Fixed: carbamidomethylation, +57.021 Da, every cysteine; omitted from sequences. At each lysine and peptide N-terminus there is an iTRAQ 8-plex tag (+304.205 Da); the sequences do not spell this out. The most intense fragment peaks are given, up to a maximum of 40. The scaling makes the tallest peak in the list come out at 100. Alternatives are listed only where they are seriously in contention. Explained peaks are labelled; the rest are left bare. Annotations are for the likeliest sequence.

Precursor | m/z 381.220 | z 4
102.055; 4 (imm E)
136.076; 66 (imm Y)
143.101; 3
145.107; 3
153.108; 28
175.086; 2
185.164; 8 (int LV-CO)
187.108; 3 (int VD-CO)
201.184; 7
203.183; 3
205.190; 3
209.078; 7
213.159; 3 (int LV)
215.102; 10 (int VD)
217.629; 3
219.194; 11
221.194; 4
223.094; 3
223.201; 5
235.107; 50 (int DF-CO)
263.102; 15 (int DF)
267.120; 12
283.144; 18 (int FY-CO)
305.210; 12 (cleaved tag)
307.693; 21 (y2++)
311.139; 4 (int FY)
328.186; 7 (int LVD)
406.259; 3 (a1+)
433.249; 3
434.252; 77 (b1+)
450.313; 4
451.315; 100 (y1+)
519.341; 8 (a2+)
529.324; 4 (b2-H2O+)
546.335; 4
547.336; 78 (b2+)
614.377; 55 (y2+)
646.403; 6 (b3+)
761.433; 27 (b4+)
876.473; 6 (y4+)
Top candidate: ELVDFYK
Assignment confidence: 90%
Formula: C58[13C]14H112N14[15N]2O19; Theoretical neutral mass: 1520.8700 Da; Share of listed intensity explained: 85%; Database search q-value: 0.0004; Protein: transketolase (PHATRDRAFT_29260, B7G5R3); Organism: Phaeodactylum tricornutum

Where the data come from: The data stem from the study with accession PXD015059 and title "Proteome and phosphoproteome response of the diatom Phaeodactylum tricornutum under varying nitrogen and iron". Organism of origin: Phaeodactylum tricornutum. Experimental condition: material: cells. The enzyme used for digestion was trypsin. Measurements were performed with LTQ Orbitrap Velos as the instrument.